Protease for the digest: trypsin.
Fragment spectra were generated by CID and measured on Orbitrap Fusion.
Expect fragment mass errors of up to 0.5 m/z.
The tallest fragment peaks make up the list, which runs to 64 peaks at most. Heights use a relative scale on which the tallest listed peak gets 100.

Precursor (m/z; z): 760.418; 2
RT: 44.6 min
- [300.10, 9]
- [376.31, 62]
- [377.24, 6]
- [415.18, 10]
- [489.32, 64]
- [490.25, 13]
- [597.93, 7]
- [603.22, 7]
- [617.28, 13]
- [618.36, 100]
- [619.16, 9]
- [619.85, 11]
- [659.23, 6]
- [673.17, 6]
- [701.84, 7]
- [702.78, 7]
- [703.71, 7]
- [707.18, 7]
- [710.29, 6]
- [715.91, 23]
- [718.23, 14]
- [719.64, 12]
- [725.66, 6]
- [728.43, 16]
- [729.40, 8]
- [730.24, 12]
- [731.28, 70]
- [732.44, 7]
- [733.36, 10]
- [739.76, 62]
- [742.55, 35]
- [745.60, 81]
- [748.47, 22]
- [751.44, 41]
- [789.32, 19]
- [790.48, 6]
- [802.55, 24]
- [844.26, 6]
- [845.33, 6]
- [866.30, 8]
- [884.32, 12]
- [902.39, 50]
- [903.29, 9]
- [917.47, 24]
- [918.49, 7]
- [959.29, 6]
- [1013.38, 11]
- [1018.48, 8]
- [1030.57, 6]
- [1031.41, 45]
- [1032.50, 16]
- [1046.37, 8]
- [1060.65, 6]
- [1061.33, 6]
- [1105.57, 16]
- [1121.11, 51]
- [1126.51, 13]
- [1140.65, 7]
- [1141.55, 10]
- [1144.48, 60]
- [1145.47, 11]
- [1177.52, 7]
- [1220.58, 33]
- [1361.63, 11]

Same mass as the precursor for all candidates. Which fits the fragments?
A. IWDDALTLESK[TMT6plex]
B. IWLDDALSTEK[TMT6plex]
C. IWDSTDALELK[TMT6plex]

IWDSTDALELK[TMT6plex], candidate C. For the b and y ions, the match counts are 7 for A, 5 for B and 18 for C.

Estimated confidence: high, 99%
Marked peaks:
b2: 300.10
y1: 376.31
y1 13C: 377.24
b3: 415.18
y2: 489.32
y2 13C: 490.25
b5: 603.22
y3: 618.36
y3 13C: 619.16
b6: 718.23
y4: 731.28
y4 13C: 732.44
parent-H2O²⁺: 751.44
b7: 789.32
b7 13C: 790.48
y5: 802.55
b8-H2O: 884.32
b8: 902.39
b8 13C: 903.29
y6: 917.47
y6 13C: 918.49
b9-H2O: 1013.38
y7: 1018.48
b9: 1031.41
b9 13C: 1032.50
y8: 1105.57
b10-H2O: 1126.51
b10: 1144.48
b10 13C: 1145.47
y9: 1220.58